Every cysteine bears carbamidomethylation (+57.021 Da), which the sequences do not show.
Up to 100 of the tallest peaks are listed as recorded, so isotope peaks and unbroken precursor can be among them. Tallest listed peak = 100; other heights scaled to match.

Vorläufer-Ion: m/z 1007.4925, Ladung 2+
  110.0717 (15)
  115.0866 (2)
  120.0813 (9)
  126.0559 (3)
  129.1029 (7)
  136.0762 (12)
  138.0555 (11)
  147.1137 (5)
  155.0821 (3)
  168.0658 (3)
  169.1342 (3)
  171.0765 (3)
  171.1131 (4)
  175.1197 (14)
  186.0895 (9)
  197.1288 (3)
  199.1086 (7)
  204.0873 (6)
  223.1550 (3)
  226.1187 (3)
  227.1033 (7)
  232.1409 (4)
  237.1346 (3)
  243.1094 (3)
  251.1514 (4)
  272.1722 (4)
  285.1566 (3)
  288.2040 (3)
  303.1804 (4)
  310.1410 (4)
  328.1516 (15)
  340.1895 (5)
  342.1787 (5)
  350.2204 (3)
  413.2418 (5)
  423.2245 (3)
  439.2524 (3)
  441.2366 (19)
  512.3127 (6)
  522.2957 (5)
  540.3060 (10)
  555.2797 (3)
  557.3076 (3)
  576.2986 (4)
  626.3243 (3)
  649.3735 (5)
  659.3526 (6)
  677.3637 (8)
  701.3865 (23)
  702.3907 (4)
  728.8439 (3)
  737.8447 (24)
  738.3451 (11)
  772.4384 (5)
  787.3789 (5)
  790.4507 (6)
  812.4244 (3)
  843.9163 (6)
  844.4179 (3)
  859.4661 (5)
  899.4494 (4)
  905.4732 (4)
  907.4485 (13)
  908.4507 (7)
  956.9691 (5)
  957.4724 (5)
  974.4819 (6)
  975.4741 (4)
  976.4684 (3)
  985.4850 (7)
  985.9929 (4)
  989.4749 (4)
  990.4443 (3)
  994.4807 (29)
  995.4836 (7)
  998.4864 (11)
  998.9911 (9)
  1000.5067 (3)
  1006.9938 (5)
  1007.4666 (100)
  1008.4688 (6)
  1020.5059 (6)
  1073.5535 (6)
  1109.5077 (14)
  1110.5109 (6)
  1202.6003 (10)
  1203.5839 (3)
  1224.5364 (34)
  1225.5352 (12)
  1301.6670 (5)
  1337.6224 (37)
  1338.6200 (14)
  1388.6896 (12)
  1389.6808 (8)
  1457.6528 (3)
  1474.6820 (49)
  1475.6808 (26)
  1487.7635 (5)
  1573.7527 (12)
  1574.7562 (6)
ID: TPELVHLDDSPSFCLAGR
ID confidence: 99%
Mods: only the fixed ones
Formula: C87H136N24O29S
Calculated mass: 2012.9626 Da
Matched intensity: 62%
Backbone bonds with an ion: 14 of 17
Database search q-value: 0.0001
Precursor neutral mass: 2012.970 Da
Labelled peaks: 110.0717 [imm H], 120.0813 [imm F], 171.1131 [a2], 175.1197 [y1], 199.1086 [b2], 223.1550 [int(HL-CO)], 227.1033 [int(PE)], 232.1409 [y2], 237.1346 [int(VH)], 251.1514 [int(HL)], 303.1804 [y3], 310.1410 [b3-H2O], 328.1516 [b3], 340.1895 [int(PEL)], 350.2204 [int(LVH)], 413.2418 [a4], 423.2245 [b4-H2O], 441.2366 [b4], 512.3127 [a5], 522.2957 [b5-H2O], 540.3060 [b5], 576.2986 [y5], 649.3735 [a6], 659.3526 [b6-H2O], 677.3637 [b6], 728.8439 [y13-H2O++], 737.8447 [y13++], 738.3451 [y13++ isotope], 772.4384 [b7-H2O], 787.3789 [y14++], 790.4507 [b7], 843.9163 [y15++], 844.4179 [y15++ isotope], 905.4732 [b8], 907.4485 [y8], 908.4507 [y8 isotope], 956.9691 [y17++], 957.4724 [y17++ isotope], 994.4807 [y9], 995.4836 [y9 isotope], 998.4864 [p-H2O++], 998.9911 [p-H2O++ isotope], 1020.5059 [b9], 1109.5077 [y10], 1110.5109 [y10 isotope], 1224.5364 [y11], 1225.5352 [y11 isotope], 1337.6224 [y12], 1338.6200 [y12 isotope], 1457.6528 [y13-NH3], 1474.6820 [y13], 1475.6808 [y13 isotope], 1573.7527 [y14], 1574.7562 [y14 isotope]

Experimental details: The sample is from Homo sapiens. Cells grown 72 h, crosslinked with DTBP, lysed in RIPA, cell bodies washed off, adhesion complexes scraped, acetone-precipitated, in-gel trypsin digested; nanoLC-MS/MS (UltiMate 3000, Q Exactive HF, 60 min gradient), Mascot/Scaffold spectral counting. Recorded for this sample: material: integrin adhesion complexes from keratinocytes; time: 72 h culture; extract: DTBP-crosslinked integrin adhesion complex isolation, in-gel trypsin digestion. Cleaved with trypsin. MS instrument: Q Exactive HF.